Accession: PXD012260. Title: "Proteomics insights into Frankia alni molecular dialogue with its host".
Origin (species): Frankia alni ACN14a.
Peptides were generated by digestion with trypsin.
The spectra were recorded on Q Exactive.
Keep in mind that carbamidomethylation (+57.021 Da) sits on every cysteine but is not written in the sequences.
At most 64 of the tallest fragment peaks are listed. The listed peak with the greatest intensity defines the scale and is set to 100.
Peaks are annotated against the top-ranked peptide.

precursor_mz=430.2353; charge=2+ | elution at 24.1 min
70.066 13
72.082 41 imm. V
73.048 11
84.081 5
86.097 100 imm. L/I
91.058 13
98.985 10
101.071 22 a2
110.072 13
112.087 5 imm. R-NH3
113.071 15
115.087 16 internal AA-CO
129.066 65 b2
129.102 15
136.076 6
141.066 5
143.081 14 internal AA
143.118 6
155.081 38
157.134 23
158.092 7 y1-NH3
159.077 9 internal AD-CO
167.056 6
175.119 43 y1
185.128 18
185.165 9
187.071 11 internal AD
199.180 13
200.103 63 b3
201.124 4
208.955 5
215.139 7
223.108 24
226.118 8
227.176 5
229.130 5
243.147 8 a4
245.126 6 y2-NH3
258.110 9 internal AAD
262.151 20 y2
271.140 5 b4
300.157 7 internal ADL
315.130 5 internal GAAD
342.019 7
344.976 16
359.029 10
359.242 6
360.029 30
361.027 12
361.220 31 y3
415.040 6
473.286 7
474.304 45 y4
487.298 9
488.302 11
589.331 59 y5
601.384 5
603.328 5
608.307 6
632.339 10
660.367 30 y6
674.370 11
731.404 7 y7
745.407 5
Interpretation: AGAADLVSR
Match probability: 99%
Next best: n/a
Mods: none; Molecular formula: C35H62N12O13; Calculated monoisotopic mass: 858.4559 Da; Precursor mass error: +0.1 ppm; Intensity explained: 59%; Bond coverage: 7 of 8; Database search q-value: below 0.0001; Precursor neutral mass: 858.456 Da; Order taken from the database: A1-G2